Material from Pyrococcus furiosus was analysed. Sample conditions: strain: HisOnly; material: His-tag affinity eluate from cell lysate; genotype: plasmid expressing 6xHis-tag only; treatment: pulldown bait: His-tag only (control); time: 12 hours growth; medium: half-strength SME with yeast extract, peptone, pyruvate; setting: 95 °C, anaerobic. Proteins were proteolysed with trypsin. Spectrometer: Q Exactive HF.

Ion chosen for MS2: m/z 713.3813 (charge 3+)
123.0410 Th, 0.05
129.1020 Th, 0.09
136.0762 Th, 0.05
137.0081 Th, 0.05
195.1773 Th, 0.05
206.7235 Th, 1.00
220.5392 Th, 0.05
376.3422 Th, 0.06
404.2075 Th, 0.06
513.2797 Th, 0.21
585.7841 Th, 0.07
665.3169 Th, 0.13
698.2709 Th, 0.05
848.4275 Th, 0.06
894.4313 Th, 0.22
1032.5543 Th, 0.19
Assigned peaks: y1-18 at 129.1020, Y immonium at 136.0762, y4 at 404.2075, y6 at 665.3169, b7 at 848.4275, y8 at 894.4313, b9 at 1032.5543
Interpretation: KPVM[Oxidation]NYVLAVITQFNEGAK
Estimated confidence: very likely
PTMs: oxidation on M4
Calculated mass: 2137.1242 Da
Mass error: -1.0 ppm
Explained intensity: 34%
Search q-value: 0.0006
Protein: DNA/RNA-binding protein Alba (albA, Q8TZV1)
Protein positions: 12-30
Residues whose order the peaks leave open: K1-V7, L8-A9, V10-I11, T12-Q13, F14-N15, E16-K19